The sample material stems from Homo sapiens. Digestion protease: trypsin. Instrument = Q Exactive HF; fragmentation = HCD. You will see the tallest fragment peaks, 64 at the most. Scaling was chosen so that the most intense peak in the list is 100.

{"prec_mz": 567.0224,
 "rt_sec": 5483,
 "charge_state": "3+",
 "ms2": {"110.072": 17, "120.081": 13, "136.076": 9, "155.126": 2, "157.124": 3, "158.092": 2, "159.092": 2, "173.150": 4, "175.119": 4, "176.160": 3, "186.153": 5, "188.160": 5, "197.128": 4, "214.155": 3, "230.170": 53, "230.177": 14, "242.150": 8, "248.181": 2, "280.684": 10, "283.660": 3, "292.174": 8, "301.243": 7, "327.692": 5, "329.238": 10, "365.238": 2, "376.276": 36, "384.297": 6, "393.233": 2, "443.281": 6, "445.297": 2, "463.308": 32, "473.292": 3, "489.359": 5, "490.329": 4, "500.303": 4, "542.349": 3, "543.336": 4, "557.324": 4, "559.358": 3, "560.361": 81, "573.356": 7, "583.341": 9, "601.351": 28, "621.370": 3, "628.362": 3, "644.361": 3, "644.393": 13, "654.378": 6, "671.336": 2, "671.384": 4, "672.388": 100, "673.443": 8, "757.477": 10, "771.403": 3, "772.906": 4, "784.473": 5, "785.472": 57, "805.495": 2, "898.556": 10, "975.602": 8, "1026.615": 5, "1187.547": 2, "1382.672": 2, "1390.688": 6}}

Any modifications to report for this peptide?
Yes, as follows: a TMT 6/10/11-plex tag on the N-terminus and a TMT 6/10/11-plex tag on K12.

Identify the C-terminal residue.
Lysine, symbol K.

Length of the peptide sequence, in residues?
It contains 12 residues.

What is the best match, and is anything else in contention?
[TMT6plex]-VNGTAIIQLPSK[TMT6plex] (99%)

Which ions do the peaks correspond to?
{"y1": 376.28, "y2": 463.31, "y3": 560.36, "y3++": 280.68, "y4": 673.44, "b1": 329.24, "b2": 443.28, "b3": 500.30, "b4": 601.35, "b5": 672.39, "b6": 785.47, "b7": 898.56, "b8": 1026.62, "y2-H2O": 445.30, "y3-H2O": 542.35, "y3-NH3": 543.34, "y5-NH3": 784.47, "b4-H2O": 583.34, "b5-H2O": 654.38, "a1": 301.24, "a4": 573.36, "a5": 644.39, "a6": 757.48, "int(IQ-CO)": 214.16, "int(IQ)": 242.15, "tag ion": 230.17}

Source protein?
Large ribosomal subunit protein uL2m (MRPL2, Q5T653), residues 220 to 231.